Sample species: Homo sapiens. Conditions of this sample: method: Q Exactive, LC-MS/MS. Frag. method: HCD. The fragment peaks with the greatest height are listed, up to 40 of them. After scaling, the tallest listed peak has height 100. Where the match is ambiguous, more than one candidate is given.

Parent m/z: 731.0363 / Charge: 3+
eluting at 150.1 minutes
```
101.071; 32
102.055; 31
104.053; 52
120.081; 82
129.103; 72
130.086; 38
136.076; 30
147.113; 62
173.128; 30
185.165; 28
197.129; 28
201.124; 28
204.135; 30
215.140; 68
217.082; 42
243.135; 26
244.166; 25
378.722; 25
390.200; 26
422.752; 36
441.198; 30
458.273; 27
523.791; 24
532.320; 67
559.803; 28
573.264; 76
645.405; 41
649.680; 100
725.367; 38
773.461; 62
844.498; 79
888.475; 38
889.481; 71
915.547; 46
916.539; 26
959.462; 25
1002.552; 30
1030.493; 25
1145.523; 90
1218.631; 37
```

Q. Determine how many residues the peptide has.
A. The peptide is 19 residues long.

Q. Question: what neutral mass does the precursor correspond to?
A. Take the m/z, subtract 1.00728, multiply what remains by 3, and you get 2190.087 Da.

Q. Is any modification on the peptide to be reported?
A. No modifications to list.

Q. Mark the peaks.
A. y(1) (147.113), y(4) (532.320), y(5) (645.405), y(6) (773.461), y(7) (844.498), y(7)++ (422.752), y(8) (915.547), y(8)++ (458.273), y(9)++ (523.791), y(17)+++ (649.680), b(8) (959.462), b(9) (1030.493), b(10) (1145.523), b(10)++ (573.264), y(1)-H2O (129.103), y(1)-NH3 (130.086), y(6)-NH3++ (378.722), a(1) (102.055), a(2) (217.082), p-NH3+++ (725.367), int(IT-H2O) (197.129), int(IT) (215.140), immonium Q (101.071), immonium M (104.053)

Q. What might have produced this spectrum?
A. EDLRSWTAADMAAQITQRK
Conf.: 99%
Not ruled out: none